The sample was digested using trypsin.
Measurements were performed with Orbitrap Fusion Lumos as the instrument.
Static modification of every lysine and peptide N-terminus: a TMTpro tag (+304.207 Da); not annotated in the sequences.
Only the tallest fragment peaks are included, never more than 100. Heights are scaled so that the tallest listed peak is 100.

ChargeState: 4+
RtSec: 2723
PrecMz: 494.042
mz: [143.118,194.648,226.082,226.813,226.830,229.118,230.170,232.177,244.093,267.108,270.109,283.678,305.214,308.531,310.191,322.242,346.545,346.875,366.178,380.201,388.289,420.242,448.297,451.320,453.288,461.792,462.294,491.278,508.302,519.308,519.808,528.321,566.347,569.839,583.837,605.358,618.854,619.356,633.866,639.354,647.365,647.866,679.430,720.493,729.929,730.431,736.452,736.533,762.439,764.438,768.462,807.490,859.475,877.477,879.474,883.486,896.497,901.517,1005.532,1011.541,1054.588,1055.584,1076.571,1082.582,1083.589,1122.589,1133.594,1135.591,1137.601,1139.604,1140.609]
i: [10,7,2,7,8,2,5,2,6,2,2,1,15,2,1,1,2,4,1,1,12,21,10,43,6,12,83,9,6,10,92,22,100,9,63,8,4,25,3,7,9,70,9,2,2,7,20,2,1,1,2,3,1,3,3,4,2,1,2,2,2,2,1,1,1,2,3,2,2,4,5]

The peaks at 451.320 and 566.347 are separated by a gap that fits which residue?
The observed gap, 115.027, agrees with the residue mass of aspartate (D), 115.027.

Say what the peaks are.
{"y1+ +K": 451.320, "y2+ +D": 566.347, "y2++": 283.678, "y3+ +I": 679.430, "y4+ +G": 736.452, "y5+ +A": 807.490, "b1+ +D": 420.242, "b2+ +A": 491.278, "b3++ +K": 462.294, "b4++ +D": 519.808, "b5++ +Q": 583.837, "b6++ +A": 619.356, "b7++ +G": 647.866, "y9-H2O++": 768.462, "b3-H2O++": 453.288, "b7-NH3++": 639.354, "int ID": 229.118, "int DQ": 244.093, "intact tag": 305.214}

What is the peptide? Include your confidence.
DAKDQAGIDK
Reliability: 99%

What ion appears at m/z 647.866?
m/z 647.866: b7++, the first 7 residues (DAKDQAG), charge 2+.

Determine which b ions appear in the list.
b1, b2, b3, b4, b5, b6 and b7.